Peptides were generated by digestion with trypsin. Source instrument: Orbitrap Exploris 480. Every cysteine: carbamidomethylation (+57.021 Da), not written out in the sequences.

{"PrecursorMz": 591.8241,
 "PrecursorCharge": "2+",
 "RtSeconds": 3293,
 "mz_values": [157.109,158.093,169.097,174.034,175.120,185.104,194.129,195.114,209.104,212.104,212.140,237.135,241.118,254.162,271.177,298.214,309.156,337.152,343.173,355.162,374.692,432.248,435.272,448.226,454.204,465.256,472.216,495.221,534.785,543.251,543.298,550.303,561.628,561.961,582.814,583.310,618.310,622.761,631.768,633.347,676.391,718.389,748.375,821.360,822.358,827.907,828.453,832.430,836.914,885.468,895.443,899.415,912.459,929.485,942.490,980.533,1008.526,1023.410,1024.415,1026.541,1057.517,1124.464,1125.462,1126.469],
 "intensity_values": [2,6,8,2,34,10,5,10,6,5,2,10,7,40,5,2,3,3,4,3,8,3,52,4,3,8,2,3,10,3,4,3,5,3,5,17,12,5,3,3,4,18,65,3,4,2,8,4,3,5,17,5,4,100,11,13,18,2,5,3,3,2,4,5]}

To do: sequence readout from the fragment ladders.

Converting the precursor at m/z 591.8241 (2+) to neutral mass gives 1181.634 Da.

We read the y series from the C-terminus, starting from water plus a proton (19.018):
y1 175.120: +156.102 = R
y3 435.272: +260.152 = a gap consistent with F + L/I
y4 550.303: +115.031 = D
y6 718.389: +168.086 = a gap consistent with A + P
y7 832.430: +114.041 = N
y8 929.485: +97.055 = P
Delta mass, final y ion to intact peptide (MH+): 253.16 = a gap consistent with P + R

In the b series, reading runs from the N-terminus and begins at a proton (1.007):
b2 254.162: +253.155 = a gap consistent with P + R
b4 465.256: +211.094 = a gap consistent with N + P
b6 633.347: +168.091 = a gap consistent with A + P
b7 748.375: +115.028 = D
b8 895.443: +147.068 = F
b9 1008.526: +113.083 = L/I
Gap from the last b ion to MH+ - H2O: 156.10 = R

Reading, N- to C-terminus: (253.155 Da)PN(168.091 Da)DFLR (unresolved stretches are given as masses). I and L are not distinguished.

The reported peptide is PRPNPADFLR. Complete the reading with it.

253.155 = PR (calculated 253.154)
168.091 = PA (calculated 168.090)
Total: 1181.631 Da calculated, 1181.634 Da from the precursor.

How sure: 99%
Annotated peaks: {"175.120": "y1", "435.272": "y3", "550.303": "y4", "718.389": "y6", "832.430": "y7", "929.485": "y8", "543.298": "y9^2", "254.162": "b2", "465.256": "b4", "633.347": "b6", "748.375": "b7", "374.692": "b7^2", "895.443": "b8", "448.226": "b8^2", "1008.526": "b9", "157.109": "y1-H2O", "158.093": "y1-NH3", "271.177": "y2-NH3", "912.459": "y8-NH3", "534.785": "y9-NH3^2", "237.135": "b2-NH3", "980.533": "a9", "582.814": "precursor-H2O^2", "583.310": "precursor-NH3^2", "169.097": "int. PA", "212.104": "int. PN", "309.156": "int. PNP", "495.221": "int. PNPAD"}